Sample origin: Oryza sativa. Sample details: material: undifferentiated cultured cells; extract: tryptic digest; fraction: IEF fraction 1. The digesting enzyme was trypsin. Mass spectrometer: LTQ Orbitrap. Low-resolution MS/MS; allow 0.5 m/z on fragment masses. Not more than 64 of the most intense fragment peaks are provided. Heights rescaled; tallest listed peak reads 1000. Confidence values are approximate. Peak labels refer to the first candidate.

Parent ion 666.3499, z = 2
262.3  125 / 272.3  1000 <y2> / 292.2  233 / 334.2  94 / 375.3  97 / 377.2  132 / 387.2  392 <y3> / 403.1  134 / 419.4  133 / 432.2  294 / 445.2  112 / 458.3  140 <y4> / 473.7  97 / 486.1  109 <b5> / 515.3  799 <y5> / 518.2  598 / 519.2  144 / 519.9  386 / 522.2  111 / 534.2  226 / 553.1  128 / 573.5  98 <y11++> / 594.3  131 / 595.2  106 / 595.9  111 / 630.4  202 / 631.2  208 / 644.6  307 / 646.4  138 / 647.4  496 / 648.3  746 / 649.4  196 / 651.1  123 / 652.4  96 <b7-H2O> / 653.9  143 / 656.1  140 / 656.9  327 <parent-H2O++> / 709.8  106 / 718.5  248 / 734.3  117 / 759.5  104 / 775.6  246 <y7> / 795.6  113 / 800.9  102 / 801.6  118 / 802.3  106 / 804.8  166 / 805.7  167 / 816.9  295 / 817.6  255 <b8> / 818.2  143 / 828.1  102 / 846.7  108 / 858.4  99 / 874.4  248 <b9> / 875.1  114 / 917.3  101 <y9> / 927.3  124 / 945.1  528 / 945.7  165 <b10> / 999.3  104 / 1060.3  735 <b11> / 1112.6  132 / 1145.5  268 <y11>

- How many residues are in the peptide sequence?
  13 residues long.

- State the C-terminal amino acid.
  It is arginine (R).

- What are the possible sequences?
  VSEVAALFGADPR, 0.99

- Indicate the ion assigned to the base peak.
  The annotation at m/z 272.3 is y2, which stands for the last 2 residues (PR), charge 1+.

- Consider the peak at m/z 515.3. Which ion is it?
  It is y5 at m/z 515.3: the last 5 residues (GADPR), charge 1+.

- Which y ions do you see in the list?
  y2, y3, y4, y5, y7, y9 and y11.

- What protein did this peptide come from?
  LysM domain-containing GPI-anchored protein LYP6 (LYP6, Q69T51), residues 54 to 66 (shared; other genes: 1).